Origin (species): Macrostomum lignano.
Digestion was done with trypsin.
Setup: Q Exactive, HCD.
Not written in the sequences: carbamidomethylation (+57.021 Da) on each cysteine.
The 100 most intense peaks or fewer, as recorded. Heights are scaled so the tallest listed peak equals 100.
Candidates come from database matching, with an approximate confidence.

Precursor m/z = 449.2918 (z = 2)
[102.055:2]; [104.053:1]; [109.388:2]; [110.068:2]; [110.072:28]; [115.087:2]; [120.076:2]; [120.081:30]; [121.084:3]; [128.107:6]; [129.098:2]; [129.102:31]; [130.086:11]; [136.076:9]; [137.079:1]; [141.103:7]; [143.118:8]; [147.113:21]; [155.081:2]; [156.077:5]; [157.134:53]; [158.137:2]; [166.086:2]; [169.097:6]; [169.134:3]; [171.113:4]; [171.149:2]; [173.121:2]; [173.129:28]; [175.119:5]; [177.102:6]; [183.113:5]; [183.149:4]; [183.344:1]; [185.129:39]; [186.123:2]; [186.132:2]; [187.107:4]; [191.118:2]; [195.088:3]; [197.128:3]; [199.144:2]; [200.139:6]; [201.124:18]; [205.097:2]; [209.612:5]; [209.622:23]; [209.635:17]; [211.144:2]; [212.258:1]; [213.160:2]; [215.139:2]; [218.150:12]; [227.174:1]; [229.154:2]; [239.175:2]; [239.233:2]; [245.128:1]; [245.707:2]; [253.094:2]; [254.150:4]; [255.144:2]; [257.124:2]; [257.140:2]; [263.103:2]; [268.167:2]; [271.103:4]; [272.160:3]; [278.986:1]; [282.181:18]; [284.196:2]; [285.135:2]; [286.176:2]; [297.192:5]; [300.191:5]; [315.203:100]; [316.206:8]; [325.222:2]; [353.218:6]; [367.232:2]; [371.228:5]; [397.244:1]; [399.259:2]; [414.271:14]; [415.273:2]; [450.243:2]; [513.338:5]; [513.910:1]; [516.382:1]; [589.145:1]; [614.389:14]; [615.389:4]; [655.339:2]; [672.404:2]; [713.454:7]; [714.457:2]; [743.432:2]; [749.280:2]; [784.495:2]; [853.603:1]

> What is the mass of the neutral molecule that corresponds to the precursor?
M = (m/z − 1.00728) × 2 = 896.569 Da.

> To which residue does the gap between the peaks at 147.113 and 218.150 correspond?
Subtraction gives 71.037, which matches the residue mass of alanine (A) (71.037).

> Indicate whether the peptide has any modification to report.
No reportable modification.

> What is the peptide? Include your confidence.
LAVTVVPAK (0.99)

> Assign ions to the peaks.
y1-H2O = 129.10, y1-NH3 = 130.09, internal PA-CO = 141.10, internal AV-CO = 143.12, y1 = 147.11, a2 = 157.13, a2 iso1 = 158.14, internal PA = 169.10, internal VP-CO = 169.13, internal AV = 171.11, internal VV-CO = 171.15, b2 = 185.13, b2 iso1 = 186.13, internal VP = 197.13, internal VV = 199.14, y2-H2O = 200.14, y2-NH3 = 201.12, y2 = 218.15, internal AVT-H2O = 254.15, internal VPA = 268.17, internal AVT = 272.16, internal VTV-H2O = 282.18, b3 = 284.20, y3-H2O = 297.19, internal VTV = 300.19, y3 = 315.20, y3 iso1 = 316.21, b4-H2O = 367.23, internal AVTV = 371.23, y4-NH3 = 397.24, internal VTVV = 399.26, y4 = 414.27, y4 iso1 = 415.27, y5 = 513.34, y6 = 614.39, y6 iso1 = 615.39, y7 = 713.45, y7 iso1 = 714.46, y8 = 784.50

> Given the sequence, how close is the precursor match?
Since the calculated m/z is 449.2920, the error works out to -0.5 ppm.

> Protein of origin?
Usp domain-containing protein (A0A1I8HA76), residues 152 to 160 (other genes whose proteins hold it: 2).